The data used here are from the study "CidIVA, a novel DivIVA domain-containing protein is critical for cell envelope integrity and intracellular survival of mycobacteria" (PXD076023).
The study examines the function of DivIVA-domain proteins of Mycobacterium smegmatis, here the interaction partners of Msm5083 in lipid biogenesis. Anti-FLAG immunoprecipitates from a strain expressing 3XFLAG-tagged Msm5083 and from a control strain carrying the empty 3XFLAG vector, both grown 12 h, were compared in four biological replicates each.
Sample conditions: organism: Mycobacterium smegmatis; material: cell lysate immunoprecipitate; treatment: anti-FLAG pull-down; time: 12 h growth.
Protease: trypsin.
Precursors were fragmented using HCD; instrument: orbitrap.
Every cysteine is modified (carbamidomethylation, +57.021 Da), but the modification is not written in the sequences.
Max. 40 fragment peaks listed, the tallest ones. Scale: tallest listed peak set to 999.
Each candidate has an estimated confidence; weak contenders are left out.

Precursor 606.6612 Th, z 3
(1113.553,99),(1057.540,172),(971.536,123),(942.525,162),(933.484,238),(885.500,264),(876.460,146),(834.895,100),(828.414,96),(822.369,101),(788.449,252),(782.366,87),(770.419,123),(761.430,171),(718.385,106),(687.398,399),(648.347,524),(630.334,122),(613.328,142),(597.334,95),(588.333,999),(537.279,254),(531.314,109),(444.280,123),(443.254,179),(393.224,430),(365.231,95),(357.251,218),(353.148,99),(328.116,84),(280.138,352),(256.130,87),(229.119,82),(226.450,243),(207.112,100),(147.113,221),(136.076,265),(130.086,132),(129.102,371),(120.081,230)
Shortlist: {"AAHLPSAIDGPTVGSSPLK": "near certain"}
Modifications: none
Elemental formula: C80H132N22O26
Explained intensity: 73%
Bonds covered: 13 of 18
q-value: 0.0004
Measured neutral mass: 1816.962 Da
Residues the ladder does not order: A1-H3, P5-A7, P17-L18
Peak annotations:
| m/z | ion |
|---|---|
| 129.102 | y1-H2O+ |
| 130.086 | y1-NH3+ |
| 147.113 | y1+ |
| 229.119 | int. ID |
| 256.130 | int. PSA |
| 280.138 | b3+ |
| 357.251 | y3+ |
| 365.231 | a4+ |
| 393.224 | b4+ |
| 443.254 | y9++ |
| 444.280 | y4+ |
| 531.314 | y5+ |
| 588.333 | y6+ |
| 630.334 | b7-H2O+ |
| 648.347 | b7+ |
| 687.398 | y7+ |
| 761.430 | b8+ |
| 788.449 | y8+ |
| 876.460 | b9+ |
| 885.500 | y9+ |
| 933.484 | b10+ |
| 942.525 | y10+ |
| 1057.540 | y11+ |
| 1113.553 | b12-H2O+ |